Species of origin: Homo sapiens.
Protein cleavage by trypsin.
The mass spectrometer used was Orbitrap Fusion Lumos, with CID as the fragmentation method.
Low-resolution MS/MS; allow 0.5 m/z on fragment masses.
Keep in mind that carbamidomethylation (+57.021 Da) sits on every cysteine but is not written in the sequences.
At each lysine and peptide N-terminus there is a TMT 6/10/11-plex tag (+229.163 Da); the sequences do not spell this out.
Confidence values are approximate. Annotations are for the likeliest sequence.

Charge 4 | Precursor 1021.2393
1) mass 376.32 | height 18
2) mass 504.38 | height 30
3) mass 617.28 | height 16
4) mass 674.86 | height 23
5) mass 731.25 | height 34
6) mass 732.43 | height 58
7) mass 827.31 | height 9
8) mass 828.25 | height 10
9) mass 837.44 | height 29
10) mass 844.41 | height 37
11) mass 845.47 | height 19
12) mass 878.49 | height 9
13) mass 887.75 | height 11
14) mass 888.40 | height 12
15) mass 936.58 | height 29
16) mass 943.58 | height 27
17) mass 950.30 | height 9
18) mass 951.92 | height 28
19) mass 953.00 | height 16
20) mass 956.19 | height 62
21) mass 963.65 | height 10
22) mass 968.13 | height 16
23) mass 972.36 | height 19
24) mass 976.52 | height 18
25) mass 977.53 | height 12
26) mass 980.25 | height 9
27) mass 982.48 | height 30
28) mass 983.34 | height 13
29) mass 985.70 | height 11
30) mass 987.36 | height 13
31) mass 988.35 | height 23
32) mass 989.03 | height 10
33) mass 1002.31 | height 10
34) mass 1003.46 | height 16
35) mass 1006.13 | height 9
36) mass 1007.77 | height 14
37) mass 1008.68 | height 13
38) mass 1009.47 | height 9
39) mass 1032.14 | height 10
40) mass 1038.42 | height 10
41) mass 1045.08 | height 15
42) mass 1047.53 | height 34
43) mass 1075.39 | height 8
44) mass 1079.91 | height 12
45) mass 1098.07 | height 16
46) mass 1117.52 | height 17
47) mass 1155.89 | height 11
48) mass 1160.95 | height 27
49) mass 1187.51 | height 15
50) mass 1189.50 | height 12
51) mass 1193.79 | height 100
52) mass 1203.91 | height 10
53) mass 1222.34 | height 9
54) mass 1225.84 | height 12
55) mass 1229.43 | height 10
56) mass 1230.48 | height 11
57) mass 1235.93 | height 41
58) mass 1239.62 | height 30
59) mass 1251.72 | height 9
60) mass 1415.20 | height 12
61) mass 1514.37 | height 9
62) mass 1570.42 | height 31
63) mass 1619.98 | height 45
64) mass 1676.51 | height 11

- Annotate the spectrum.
  y1+ 376.32, y2+ 504.38, y3+ 617.28, b8++ 674.86, y4+ 731.25, b9++ 732.43, b11++ 837.44, y5+ 844.41, y5+ M+1 845.47, y6+ 943.58, b13++ 951.92, y15-H3PO4++ 1006.13, b15++ 1045.08, b16-H3PO4++ 1079.91, b23++ 1570.42, b24++ 1619.98, b25++ 1676.51

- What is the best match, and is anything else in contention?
  1. KSPDLGEYDPLTQADS(+79.97)DES(+79.97)EDDLVLNLQK 0.95